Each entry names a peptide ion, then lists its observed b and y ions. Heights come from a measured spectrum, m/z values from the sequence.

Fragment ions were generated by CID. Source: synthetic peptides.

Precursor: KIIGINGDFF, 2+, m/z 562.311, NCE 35
166.09  160 [y1]
242.19  60 [b2]
263.19  10 [b5²⁺]
313.15  290 [y2]
320.21  30 [b6²⁺]
355.27  280 [b3]
406.24  40 [b8²⁺]
412.29  50 [b4]
428.18  30 [y3]
479.77  300 [b9²⁺]
485.20  60 [y4]
525.38  999 [b5]
599.25  699 [y5]
639.42  150 [b6]
696.44  30 [b7]
712.33  40 [y6]
769.35  340 [y7]
811.47  380 [b8]
882.44  180 [y8]
958.54  549 [b9]

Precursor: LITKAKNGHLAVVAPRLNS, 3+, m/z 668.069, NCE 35
227.18  50 [b2]
293.67  10 [y5²⁺]
328.22  30 [b3]
378.72  20 [y7²⁺]
385.25  10 [b7²⁺]
413.76  20 [b8²⁺]
428.26  10 [y8²⁺]
456.32  40 [b4]
482.29  140 [b9²⁺]
489.28  40 [y4]
520.32  20 [y10²⁺]
527.36  70 [b5]
538.83  390 [b10²⁺]
574.35  539 [b11²⁺]
586.33  529 [y5]
588.85  90 [y11²⁺]
617.36  80 [y12²⁺]
623.89  659 [b12²⁺]
655.45  90 [b6]
657.37  350 [y6]
673.42  40 [b13²⁺]
674.38  30 [y13²⁺]
708.94  460 [b14²⁺]
738.43  150 [y14²⁺]
756.44  999 [y7]
757.46  320 [b15²⁺]
769.49  20 [b7]
773.94  180 [y15²⁺]
826.51  30 [b8]
835.51  70 [b16²⁺]
837.99  90 [y16²⁺]
855.50  549 [y8]
888.52  559 [y17²⁺]
892.06  70 [b17²⁺]
926.54  619 [y9]
945.06  30 [y18²⁺]
949.08  70 [b18²⁺]
963.57  60 [b9]
1039.63  120 [y10]
1076.66  10 [b10]
1147.69  10 [b11]

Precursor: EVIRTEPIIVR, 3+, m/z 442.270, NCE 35
175.12  10 [y1]
274.19  20 [y2]
299.21  999 [y5²⁺]
342.20  10 [b3]
364.70  20 [b6²⁺]
387.27  190 [y3]
414.25  10 [y7²⁺]
492.30  40 [y8²⁺]
500.36  40 [y4]
548.85  50 [y9²⁺]
597.41  569 [y5]
598.38  200 [y10²⁺]
599.35  30 [b5]
728.39  20 [b6]

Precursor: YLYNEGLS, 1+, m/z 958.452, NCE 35
440.22  22 [b3]
519.24  89 [y5]
554.26  89 [b4]
682.30  222 [y6]
683.30  422 [b5]
740.33  222 [b6]
853.41  999 [b7]

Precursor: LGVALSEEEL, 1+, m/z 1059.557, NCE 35
341.22  20 [b4]
454.30  60 [b5]
519.23  20 [y4]
541.33  40 [b6]
606.26  90 [y5]
670.38  150 [b7]
719.35  130 [y6]
790.38  120 [y7]
799.42  380 [b8]
889.45  60 [y8]
928.46  999 [b9]
946.47  80 [y9]

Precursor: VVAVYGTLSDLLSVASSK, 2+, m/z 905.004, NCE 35
270.18  55 [b3]
321.18  166 [y3]
369.25  74 [b4]
392.21  278 [y4]
460.26  55 [y9²⁺]
491.28  130 [y5]
532.31  130 [b5]
560.32  19 [y11²⁺]
578.31  684 [y6]
589.33  37 [b6]
690.38  55 [b7]
691.40  240 [y7]
720.88  19 [y14²⁺]
770.42  74 [y15²⁺]
803.47  296 [b8]
804.48  222 [y8]
805.94  92 [y16²⁺]
890.50  92 [b9]
919.51  314 [y9]
1005.53  74 [b10]
1006.54  999 [y10]
1118.61  166 [b11]
1119.63  333 [y11]
1220.67  204 [y12]
1231.69  370 [b12]
1277.69  518 [y13]
1318.73  74 [b13]
1417.79  92 [b14]
1440.76  462 [y14]
1488.83  130 [b15]
1539.83  37 [y15]
1575.86  37 [b16]
1610.86  19 [y16]

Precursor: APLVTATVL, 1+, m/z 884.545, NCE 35
282.18  54 [b3]
482.30  109 [b5]
504.30  18 [y5]
553.33  200 [b6]
654.38  164 [b7]
753.45  999 [b8]
813.51  54 [y8]

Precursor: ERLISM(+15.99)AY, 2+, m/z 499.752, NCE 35
182.08  687 [y1]
253.12  333 [y2]
286.15  64 [b2]
373.70  43 [b6²⁺]
399.24  64 [b3]
400.15  333 [y3]
409.22  430 [b7²⁺]
435.23  32 [y7²⁺]
487.19  569 [y4]
512.32  623 [b4]
599.35  107 [b5]
600.27  64 [y5]
713.35  86 [y6]
746.39  387 [b6]
817.42  999 [b7]
869.45  21 [y7]

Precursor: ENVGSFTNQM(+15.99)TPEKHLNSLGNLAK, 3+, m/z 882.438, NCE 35
331.23  10 [y3]
343.16  30 [b3]
400.18  10 [b4]
445.28  10 [y4]
465.27  20 [y9²⁺]
487.21  20 [b5]
502.30  30 [y5]
533.80  70 [y10²⁺]
597.85  150 [y11²⁺]
615.38  30 [y6]
634.28  20 [b6]
662.37  30 [y12²⁺]
702.41  90 [y7]
710.90  340 [y13²⁺]
735.33  40 [b7]
761.42  140 [y14²⁺]
790.36  50 [b14²⁺]
816.46  190 [y8]
834.94  150 [y15²⁺]
849.37  190 [b8]
858.89  60 [b15²⁺]
898.97  70 [y16²⁺]
915.43  60 [b16²⁺]
929.54  100 [y9]
955.99  300 [y17²⁺]
972.45  40 [b17²⁺]
977.43  20 [b9]
1006.52  569 [y18²⁺]
1066.60  90 [y10]
1072.51  50 [b19²⁺]
1080.05  519 [y19²⁺]
1101.02  20 [b20²⁺]
1123.57  310 [y20²⁺]
1124.47  220 [b10]
1152.08  999 [y21²⁺]
1158.04  20 [b21²⁺]
1194.70  30 [y11]
1201.61  210 [y22²⁺]
1214.58  30 [b22²⁺]
1225.52  20 [b11]
1250.10  60 [b23²⁺]
1258.63  20 [y23²⁺]
1420.79  20 [y13]

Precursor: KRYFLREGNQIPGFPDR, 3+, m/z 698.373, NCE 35
285.20  20 [b2]
344.67  20 [y6²⁺]
387.20  20 [y3]
432.76  10 [b6²⁺]
448.27  10 [b3]
497.29  40 [b7²⁺]
534.27  30 [y4]
582.82  40 [b9²⁺]
591.29  70 [y5]
595.34  20 [b4]
615.30  10 [y11²⁺]
646.85  120 [b10²⁺]
688.34  350 [y6]
703.39  10 [b11²⁺]
708.42  20 [b5]
749.89  20 [y13²⁺]
751.91  20 [b12²⁺]
780.43  80 [b13²⁺]
801.43  60 [y7]
823.43  60 [y14²⁺]
853.96  100 [b14²⁺]
864.52  10 [b6]
902.49  30 [b15²⁺]
904.96  310 [y15²⁺]
929.48  30 [y8]
960.00  999 [b16²⁺]
983.01  100 [y16²⁺]
1100.55  30 [y10]
1229.59  10 [y11]